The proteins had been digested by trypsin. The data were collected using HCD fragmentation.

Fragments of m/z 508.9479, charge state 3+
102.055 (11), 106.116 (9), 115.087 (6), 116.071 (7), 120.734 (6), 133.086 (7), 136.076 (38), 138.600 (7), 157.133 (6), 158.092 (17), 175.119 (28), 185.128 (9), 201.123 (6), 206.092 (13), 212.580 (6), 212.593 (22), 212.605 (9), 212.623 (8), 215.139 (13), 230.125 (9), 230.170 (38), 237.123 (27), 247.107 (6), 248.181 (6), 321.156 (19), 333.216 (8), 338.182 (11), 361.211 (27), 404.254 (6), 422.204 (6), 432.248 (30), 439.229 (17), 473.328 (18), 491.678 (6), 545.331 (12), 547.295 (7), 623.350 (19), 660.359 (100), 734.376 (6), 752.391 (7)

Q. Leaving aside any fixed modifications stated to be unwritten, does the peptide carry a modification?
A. Yes, list a TMT 6/10/11-plex tag on the N-terminus.

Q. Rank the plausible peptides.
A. (+229.16)-MALDIEIATYR
Match confidence: 99%

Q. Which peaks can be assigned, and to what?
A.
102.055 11 imm(E)
106.116 9 ?
115.087 6 ?
116.071 7 ?
120.734 6 ?
133.086 7 ?
136.076 38 imm(Y)
138.600 7 ?
157.133 6 int. AL-CO
158.092 17 y(1)-NH3
175.119 28 y(1)
185.128 9 int. AL
201.123 6 ?
206.092 13 ?
212.580 6 ?
212.593 22 ?
212.605 9 ?
212.623 8 ?
215.139 13 ?
230.125 9 ?
230.170 38 cleaved tag
237.123 27 ?
247.107 6 ?
248.181 6 ?
321.156 19 y(2)-NH3
333.216 8 a(1)
338.182 11 y(2)
361.211 27 b(1)
404.254 6 a(2)
422.204 6 y(3)-NH3
432.248 30 b(2)
439.229 17 y(3)
473.328 18 ?
491.678 6 ?
545.331 12 b(3)
547.295 7 y(9)²⁺
623.350 19 y(5)
660.359 100 b(4)
734.376 6 y(6)-H2O
752.391 7 y(6)

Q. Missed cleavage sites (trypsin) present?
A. The peptide contains none.

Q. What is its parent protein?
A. Vimentin (VIM, P08670), residues 391 to 401 (other genes whose proteins hold it: 1).